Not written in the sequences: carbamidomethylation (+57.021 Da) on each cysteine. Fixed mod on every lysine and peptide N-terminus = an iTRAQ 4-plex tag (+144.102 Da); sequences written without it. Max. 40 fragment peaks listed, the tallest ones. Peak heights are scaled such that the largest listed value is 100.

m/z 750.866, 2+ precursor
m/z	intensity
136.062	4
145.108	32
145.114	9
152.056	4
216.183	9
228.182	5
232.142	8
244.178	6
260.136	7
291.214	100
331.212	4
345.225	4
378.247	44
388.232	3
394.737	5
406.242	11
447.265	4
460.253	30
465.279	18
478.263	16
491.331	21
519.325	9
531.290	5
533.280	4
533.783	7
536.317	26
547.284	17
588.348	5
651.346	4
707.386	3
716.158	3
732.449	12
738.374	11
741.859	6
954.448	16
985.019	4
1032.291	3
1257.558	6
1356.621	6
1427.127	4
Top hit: VSTDSESDASSK, probability 99%
Mods: only the fixed ones | Chemical formula: C54[13C]6H101N15[15N]2O27 | Calculated monoisotopic mass: 1499.7195 Da | Share of listed intensity explained: 61% | Backbone bonds with an ion: 9 of 11 | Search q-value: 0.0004 | Protein: Cylicin-1 (Cylc1, A0A1B0GR13) | Position in protein: 420-431 | Taxon: Mus musculus | Neutral mass: 1499.717 Da
Interpreted peaks:
- 291.214: y1+
- 378.247: y2+
- 465.279: y3+
- 536.317: y4+
- 651.346: y5+
- 738.374: y6+
- 954.448: y8+
- 1257.558: y11+
- 244.178: b1+
- 331.212: b2+
- 547.284: b4+
- 447.265: y3-H2O+
- 216.183: a1+
- 741.859: precursor-H2O++
- 145.108: cleaved tag

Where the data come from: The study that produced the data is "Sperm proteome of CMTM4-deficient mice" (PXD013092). Species: Mus musculus. Experimental condition: material: sperm; itraq mix: Cmtm4 knockout and wild type. Digestion was done with trypsin. Note that the instrument was Q Exactive.